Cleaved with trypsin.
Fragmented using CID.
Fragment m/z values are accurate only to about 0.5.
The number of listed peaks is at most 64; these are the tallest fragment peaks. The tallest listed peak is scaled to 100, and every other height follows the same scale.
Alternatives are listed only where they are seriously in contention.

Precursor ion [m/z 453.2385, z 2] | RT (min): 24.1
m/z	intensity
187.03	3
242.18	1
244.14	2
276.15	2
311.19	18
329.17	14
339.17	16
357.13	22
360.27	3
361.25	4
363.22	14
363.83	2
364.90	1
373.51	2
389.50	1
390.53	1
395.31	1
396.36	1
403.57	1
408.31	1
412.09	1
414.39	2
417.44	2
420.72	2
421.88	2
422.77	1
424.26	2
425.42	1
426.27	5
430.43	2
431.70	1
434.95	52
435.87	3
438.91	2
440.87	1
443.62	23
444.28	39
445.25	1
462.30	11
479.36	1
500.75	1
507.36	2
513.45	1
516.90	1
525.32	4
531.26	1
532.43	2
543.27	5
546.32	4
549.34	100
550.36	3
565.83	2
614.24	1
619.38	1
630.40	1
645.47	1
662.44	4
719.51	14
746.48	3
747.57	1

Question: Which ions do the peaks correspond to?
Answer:
- 363.22: y3 +STR
- 462.30: y4 +V
- 549.34: y5 +S
- 662.44: y6 +I
- 719.51: y7 +G
- 360.27: y7 2+
- 187.03: b2 +AD
- 244.14: b3 +G
- 357.13: b4 +I
- 543.27: b6 +SV
- 339.17: b4-H2O
- 426.27: b5-H2O
- 525.32: b6-H2O
- 329.17: a4
- 550.36: y5 M+1

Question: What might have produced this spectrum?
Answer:
1) ADGISVSTR (99%)

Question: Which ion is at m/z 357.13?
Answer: Identity of m/z 357.13: b4 - the first 4 residues (ADGI), charge 1+.

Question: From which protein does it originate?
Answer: Ig-like domain (Group 2) (SAMN02745229_02748, A0A1M5ZVN4, Butyrivibrio fibrisolvens), residues 1097 to 1105.

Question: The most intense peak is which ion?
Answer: m/z 549.34 is assigned as y5, that is, the last 5 residues (SVSTR), charge 1+.